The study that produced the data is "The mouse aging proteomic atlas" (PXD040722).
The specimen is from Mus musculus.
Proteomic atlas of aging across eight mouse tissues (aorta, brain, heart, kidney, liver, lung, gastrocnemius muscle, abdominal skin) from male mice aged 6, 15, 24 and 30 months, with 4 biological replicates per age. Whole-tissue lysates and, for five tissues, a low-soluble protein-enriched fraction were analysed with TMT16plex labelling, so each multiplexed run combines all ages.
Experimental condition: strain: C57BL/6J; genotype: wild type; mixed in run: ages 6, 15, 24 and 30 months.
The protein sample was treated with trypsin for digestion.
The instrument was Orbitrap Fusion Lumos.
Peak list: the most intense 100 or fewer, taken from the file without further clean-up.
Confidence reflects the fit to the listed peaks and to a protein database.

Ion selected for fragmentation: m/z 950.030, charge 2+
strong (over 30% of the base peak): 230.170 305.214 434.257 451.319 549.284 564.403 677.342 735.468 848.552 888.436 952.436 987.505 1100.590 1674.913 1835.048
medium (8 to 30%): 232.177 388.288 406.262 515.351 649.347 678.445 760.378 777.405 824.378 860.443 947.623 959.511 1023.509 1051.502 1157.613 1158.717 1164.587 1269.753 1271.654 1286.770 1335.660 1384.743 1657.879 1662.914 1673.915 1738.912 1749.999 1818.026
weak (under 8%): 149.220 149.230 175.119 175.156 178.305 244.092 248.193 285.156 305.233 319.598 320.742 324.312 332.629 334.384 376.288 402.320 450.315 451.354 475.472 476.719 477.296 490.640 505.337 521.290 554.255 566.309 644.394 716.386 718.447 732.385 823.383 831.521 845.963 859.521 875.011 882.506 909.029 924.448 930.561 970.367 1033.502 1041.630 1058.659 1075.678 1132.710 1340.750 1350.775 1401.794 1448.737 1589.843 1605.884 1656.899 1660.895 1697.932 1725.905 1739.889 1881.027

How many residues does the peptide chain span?
The peptide has 11 residues.

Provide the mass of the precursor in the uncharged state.
1898.045 Da; that is (m/z − 1.00728) times 2.

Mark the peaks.
mz,ion
451.32,y1
564.40,y2
678.45,y3
735.47,y4
848.55,y5
947.62,y6
1075.68,y7
1350.78,y9
434.26,b1
549.28,b2
677.34,b3
824.38,b4
952.44,b5
1051.50,b6
1164.59,b7
1335.66,b9
1448.74,b10
718.45,y4-NH3
831.52,y5-NH3
1058.66,y7-NH3
1158.72,y8-CH4SO
1286.77,y9-CH4SO
1401.79,y10-CH4SO
760.38,b4-CH4SO
888.44,b5-CH4SO
987.51,b6-CH4SO
1033.50,b6-H2O
1100.59,b7-CH4SO
1157.61,b8-CH4SO
1271.65,b9-CH4SO
1384.74,b10-CH4SO
406.26,a1
521.29,a2
649.35,a3
1023.51,a6
244.09,DQ internal
285.16,IGN internal
305.21,intact tag

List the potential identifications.
(+304.21)-EDQM(+15.99)QVIGNLK(+304.21)
Certainty: 0.99

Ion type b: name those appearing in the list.
b1, b2, b3, b4, b5, b6, b7, b9 and b10.

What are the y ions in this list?
y1, y2, y3, y4, y5, y6, y7 and y9.

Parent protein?
Talin-2 (Tln2, Q71LX4), residues 1299 to 1309.

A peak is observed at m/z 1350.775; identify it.
The ion y9 accounts for m/z 1350.775: the last 9 residues (QMQVIGNLK), charge 1+.